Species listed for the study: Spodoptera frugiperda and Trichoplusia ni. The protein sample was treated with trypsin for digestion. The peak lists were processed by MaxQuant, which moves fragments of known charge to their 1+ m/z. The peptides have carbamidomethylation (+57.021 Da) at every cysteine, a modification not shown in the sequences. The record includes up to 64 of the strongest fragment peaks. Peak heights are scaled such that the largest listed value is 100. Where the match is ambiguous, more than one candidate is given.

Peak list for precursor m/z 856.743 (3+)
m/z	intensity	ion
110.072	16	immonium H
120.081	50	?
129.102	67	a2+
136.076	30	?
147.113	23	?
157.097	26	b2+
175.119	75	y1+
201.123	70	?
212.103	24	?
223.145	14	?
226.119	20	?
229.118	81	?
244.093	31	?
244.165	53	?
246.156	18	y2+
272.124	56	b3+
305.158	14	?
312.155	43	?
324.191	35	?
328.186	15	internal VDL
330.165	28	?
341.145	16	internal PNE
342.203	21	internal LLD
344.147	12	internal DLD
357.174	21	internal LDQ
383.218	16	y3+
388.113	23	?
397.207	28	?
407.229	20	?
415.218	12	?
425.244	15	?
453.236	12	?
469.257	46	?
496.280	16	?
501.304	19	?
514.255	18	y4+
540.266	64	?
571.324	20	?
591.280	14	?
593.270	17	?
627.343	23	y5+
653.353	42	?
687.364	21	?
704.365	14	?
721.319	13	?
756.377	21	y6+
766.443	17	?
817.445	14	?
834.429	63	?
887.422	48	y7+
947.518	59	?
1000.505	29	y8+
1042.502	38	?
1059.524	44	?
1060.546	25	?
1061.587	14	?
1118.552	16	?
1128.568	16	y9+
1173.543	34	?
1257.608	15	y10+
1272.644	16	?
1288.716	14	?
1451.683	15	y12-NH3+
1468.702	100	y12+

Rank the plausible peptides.
GVDLDQLLDMPNEQLMELMHAR
ID confidence: 99%
Lower-ranked matches: none close

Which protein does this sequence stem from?
40S ribosomal protein S15 (LOC118274406, Q962R4, Spodoptera frugiperda), residues 21 to 42.

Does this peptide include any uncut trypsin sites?
No missed sites.

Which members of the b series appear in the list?
b2 and b3.